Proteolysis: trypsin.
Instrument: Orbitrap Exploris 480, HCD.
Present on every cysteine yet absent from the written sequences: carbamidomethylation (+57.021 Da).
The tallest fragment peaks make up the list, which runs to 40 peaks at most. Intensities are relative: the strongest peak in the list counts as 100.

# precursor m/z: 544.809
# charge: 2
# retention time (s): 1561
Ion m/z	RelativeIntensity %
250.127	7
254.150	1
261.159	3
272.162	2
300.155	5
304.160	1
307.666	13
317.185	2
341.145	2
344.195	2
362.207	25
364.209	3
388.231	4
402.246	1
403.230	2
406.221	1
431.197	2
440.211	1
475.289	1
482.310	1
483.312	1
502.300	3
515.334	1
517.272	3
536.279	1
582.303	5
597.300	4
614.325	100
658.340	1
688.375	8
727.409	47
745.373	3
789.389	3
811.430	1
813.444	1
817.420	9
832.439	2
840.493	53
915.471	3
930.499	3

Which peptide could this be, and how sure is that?
TFILPENVR
Posterior probability: 99%

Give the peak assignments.
261.159 FI internal, 307.666 y5++, 341.145 PEN internal, 344.195 b3-H2O, 362.207 b3, 364.209 y6++, 388.231 y3, 440.211 PENV internal, 475.289 b4, 517.272 y4, 597.300 y5-NH3, 614.325 y5, 727.409 y6, 840.493 y7